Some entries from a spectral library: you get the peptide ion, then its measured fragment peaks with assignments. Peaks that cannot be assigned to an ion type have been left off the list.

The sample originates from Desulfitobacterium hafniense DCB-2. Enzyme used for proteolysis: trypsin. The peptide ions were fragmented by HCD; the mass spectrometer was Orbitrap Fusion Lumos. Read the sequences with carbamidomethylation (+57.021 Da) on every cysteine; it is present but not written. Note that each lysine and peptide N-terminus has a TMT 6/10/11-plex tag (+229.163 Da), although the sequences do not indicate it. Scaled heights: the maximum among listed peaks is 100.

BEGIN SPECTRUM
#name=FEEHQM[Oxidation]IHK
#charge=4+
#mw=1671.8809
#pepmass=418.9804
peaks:
101.071 5 (immonium Q)
102.055 9 (immonium E)
110.072 100 (immonium H)
120.081 9 (immonium F)
230.171 50 (cleaved tag)
249.099 8 (internal-EH-H2O)
257.172 31 (y2++)
266.126 6 (internal-HQ)
267.110 4 (internal-EH)
313.715 3 (y3++)
349.246 11 (a1)
376.278 75 (y1)
377.241 26 (b1)
377.692 3 (b4-H2O++)
386.697 16 (b4++)
395.169 2 (internal-EHQ)
441.722 3 (b5-H2O++)
450.727 25 (b5++)
478.289 16 (a2)
506.284 45 (b2)
513.338 35 (y2)
524.245 3 (b6++)
607.332 19 (a3)
617.317 3 (b3-H2O)
626.423 7 (y3)
635.328 48 (b3)
709.460 5 (y4-CH4SO)
744.392 6 (a4)
754.377 3 (b4-H2O)
772.387 21 (b4)
END SPECTRUM
ID confidence: very high, 99%